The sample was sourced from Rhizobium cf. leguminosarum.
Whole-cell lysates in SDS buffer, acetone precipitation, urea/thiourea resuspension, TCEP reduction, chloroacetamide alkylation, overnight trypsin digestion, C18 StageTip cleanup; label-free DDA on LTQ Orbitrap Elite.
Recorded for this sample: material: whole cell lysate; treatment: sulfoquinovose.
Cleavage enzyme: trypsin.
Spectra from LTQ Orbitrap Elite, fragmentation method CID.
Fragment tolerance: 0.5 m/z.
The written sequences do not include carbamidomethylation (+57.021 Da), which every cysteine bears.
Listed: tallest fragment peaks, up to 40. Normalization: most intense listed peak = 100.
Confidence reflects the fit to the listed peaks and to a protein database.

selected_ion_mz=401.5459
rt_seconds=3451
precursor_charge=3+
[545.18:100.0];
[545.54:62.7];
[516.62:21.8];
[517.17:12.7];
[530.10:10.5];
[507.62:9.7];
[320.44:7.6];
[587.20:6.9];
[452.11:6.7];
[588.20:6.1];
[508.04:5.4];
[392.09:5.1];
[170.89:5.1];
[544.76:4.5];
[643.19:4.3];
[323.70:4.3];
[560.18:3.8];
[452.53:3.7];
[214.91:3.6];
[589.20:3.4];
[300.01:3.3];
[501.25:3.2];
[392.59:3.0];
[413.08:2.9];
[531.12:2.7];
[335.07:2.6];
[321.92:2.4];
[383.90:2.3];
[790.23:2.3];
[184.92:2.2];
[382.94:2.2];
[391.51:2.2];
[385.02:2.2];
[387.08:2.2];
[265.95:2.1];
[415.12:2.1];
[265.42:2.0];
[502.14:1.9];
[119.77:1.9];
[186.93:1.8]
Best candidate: IGEIFIDMHK
Estimated confidence: 50%
Could also be: LGEIFIDMHK [50%]
The sequence fits with Ile and with Leu.
Measured neutral mass: 1201.616 Da
Marked peaks for the leading candidate: 545.18 y9++ | 516.62 y8++ | 530.10 y4 | 507.62 y8-H2O++ | 452.11 y7++ | 170.89 b2 | 643.19 y5 | 560.18 b5 | 300.01 b3 | 413.08 b4 | 531.12 y4 iso1 | 790.23 y6 | 415.12 y3